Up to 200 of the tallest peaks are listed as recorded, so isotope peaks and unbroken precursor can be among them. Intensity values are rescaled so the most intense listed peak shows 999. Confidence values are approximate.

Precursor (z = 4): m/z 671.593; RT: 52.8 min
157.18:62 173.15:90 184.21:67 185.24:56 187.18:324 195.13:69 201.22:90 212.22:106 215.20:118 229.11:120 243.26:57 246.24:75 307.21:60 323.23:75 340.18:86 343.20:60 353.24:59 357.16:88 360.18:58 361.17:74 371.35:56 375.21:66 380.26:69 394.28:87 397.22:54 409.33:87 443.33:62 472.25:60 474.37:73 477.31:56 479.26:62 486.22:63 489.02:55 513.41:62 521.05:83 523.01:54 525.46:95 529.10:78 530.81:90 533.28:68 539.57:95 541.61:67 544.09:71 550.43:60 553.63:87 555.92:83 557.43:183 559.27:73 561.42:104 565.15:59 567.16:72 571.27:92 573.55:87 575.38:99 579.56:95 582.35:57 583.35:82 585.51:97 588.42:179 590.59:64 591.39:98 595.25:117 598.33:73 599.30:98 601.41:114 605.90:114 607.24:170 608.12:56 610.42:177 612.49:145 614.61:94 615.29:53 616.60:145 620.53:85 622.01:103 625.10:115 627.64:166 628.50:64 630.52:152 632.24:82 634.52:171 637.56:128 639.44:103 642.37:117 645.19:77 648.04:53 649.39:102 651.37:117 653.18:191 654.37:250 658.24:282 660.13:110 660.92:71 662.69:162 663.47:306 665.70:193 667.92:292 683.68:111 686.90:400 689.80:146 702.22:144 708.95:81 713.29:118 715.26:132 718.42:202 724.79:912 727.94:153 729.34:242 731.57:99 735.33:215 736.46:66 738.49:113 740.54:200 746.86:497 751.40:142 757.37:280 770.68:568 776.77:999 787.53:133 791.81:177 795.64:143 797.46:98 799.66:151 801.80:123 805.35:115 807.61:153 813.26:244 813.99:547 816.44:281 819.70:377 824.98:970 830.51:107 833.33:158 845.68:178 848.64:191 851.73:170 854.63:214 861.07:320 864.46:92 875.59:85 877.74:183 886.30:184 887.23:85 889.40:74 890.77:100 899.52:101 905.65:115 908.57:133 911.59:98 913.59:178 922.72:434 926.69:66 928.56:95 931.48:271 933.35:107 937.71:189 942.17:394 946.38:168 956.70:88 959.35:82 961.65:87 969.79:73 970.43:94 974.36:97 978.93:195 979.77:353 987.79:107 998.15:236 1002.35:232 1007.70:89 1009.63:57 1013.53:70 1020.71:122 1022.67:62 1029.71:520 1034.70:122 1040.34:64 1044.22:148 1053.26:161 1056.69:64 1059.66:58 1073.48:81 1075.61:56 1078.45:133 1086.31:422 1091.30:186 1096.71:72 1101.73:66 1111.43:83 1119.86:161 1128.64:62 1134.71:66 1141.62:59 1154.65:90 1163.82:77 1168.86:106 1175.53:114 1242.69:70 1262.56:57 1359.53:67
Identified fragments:
y(2) +C[Carbamidomethyl]K	307.21
y(3) +S	394.28
y(4) +Y	557.43
y(5) +T	658.24
y(6) +A	729.34
y(7) +S	816.44
y(8) +D	931.48
y(9) +F	1078.45
y(10) +P	1175.53
y(11) +S	1262.56
y(12) +P	1359.53
y(16)++	922.72
y(18)++ +TL	1029.71
y(18)+++	686.90
y(19)++ +L	1086.31
y(19)+++	724.79
y(21)+++ +GV	776.77
b(2) +NN	229.11
b(3) +Q	357.16
b(5) +GV	513.41
b(4)-NH3	397.22
b(10)-H2O	1022.67
a(2)	201.22
Leading candidate: NNQGVLTLSIRKPSPFDSATYSC[Carbamidomethyl]K
ID confidence: 99%
Modifications: carbamidomethylation on C23 | Molecular formula: C116H187N33O38S | Source protein: Myosin-binding protein C, fast-type isoform X1 (MYBPC2, A0A6J0UT60) | Protein's organism: Pogona vitticeps

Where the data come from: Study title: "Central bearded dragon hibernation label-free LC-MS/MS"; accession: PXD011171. Species: Pogona vitticeps. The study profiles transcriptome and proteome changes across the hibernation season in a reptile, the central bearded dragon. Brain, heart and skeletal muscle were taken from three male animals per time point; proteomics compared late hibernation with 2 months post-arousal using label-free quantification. The proteins had been digested by trypsin. Note that the instrument was Orbitrap Fusion Lumos. Fragment tolerance: 0.5 m/z.